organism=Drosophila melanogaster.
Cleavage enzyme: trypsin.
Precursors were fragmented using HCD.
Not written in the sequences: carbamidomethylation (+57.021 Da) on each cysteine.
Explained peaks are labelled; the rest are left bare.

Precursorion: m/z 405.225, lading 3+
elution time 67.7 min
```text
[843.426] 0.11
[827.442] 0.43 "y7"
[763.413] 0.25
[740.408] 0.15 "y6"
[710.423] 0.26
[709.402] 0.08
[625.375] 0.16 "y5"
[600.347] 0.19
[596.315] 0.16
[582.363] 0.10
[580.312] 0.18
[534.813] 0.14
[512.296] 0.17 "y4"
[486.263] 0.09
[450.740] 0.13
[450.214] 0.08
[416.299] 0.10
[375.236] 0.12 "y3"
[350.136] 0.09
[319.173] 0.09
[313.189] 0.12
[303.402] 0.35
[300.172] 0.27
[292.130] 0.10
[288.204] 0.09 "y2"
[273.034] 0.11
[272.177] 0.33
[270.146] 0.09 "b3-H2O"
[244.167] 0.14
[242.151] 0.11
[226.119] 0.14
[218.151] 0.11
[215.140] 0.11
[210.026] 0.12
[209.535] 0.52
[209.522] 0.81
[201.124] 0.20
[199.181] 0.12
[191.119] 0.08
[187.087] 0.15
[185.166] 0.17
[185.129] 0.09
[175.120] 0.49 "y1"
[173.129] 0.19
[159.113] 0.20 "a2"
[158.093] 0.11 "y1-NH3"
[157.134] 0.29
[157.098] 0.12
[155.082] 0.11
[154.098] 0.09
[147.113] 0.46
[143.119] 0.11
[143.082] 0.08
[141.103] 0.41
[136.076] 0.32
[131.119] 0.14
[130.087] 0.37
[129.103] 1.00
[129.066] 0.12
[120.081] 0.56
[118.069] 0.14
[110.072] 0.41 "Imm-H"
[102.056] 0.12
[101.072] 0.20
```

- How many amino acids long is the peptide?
  11 residues in total.

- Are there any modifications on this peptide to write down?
  The answer is no.

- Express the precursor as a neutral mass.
  The calculation (m/z − 1.00728) × 3 returns 1212.653 Da.

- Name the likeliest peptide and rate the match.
  VSTVSDIHSLR (confident)

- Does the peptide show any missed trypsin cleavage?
  None present.

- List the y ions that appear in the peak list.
  y1, y2, y3, y4, y5, y6 and y7.

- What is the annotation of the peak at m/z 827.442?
  m/z 827.442 = y7; the last 7 residues (SDIHSLR), charge 1+.

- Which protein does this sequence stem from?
  SR-CI (Sr-CI, Q5ELU0), residues 159 to 169.